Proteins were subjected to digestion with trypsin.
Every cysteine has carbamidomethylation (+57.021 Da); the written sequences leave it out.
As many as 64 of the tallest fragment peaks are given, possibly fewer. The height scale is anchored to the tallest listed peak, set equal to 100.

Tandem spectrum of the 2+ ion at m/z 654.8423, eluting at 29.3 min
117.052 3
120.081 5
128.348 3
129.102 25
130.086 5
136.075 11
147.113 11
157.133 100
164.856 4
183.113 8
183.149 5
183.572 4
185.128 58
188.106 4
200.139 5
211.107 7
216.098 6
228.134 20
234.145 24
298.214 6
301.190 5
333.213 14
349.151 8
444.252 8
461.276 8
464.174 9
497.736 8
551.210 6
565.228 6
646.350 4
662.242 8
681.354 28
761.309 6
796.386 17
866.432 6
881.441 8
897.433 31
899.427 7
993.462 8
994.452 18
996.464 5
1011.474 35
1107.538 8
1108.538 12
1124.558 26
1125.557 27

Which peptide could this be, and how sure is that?
* AILNTDGYQVSK [99%]

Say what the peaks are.
157.133: a2, 185.128: b2, 1011.474: y9, 897.433: y8, 681.354: y6, 1125.557: y10 13C, 1124.558: y10, 129.102: y1-18, 234.145: y2, 228.134: int LN, 994.452: y9-17, 796.386: y7, 333.213: y3, 147.113: y1, 136.075: Y immonium, 461.276: y4, 349.151: int GYQ, 1107.538: y10-17, 993.462: y9-18, 216.098: int NT, 298.214: b3, 130.086: y1-17, 200.139: int LN-28

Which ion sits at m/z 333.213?
You are looking at y3 at m/z 333.213, which corresponds to the last 3 residues (VSK), charge 1+.

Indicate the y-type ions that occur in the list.
y1, y2, y3, y4, y6, y7, y8, y9 and y10.